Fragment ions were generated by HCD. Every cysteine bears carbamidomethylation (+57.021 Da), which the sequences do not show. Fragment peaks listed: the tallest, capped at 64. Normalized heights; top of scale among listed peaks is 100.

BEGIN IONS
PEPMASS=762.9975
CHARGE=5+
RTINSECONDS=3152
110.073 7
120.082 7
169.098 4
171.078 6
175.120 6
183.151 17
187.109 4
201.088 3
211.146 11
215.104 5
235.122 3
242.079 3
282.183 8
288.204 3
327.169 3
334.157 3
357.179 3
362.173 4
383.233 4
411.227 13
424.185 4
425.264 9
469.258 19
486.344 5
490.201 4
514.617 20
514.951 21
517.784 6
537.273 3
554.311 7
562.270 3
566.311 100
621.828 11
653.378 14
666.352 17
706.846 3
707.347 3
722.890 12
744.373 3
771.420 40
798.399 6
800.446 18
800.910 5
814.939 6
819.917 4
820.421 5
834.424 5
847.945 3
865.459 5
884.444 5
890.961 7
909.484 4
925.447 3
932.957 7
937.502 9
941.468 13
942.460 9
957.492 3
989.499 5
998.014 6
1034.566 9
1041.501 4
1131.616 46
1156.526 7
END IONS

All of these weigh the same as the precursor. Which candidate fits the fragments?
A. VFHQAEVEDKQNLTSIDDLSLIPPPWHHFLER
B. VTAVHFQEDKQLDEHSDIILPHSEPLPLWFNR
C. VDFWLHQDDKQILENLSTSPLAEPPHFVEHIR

Choose C, VDFWLHQDDKQILENLSTSPLAEPPHFVEHIR.

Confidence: very strong, 99%
Peak identities: 175.120 y1 | 288.204 y2 | 425.264 y3 | 554.311 y4 | 653.378 y5 | 800.446 y6 | 937.502 y7 | 469.258 y7++ | 1034.566 y8 | 517.784 y8++ | 1131.616 y9 | 566.311 y9++ | 666.352 y11++ | 722.890 y12++ | 771.420 y13++ | 514.617 y13+++ | 814.939 y14++ | 865.459 y15++ | 215.104 b2 | 362.173 b3 | 798.399 b6 | 1041.501 b8 | 1156.526 b9 | 706.846 b11++ | 819.917 b13++ | 884.444 b14++ | 941.468 b15++ | 998.014 b16++ | 537.273 y4-NH3 | 621.828 y10-H2O++ | 932.957 b15-NH3++ | 989.499 b16-NH3++ | 187.109 a2 | 183.151 int PL-CO | 201.088 int AE | 211.146 int PL | 235.122 int PH | 282.183 int PLA | 334.157 int FW | 357.179 int LEN | 411.227 int PLAE | 562.270 int DFWL | 110.073 imm H | 120.082 imm F | 514.951 y13+++ M+1 | 707.347 b11++ M+1 | 820.421 b13++ M+1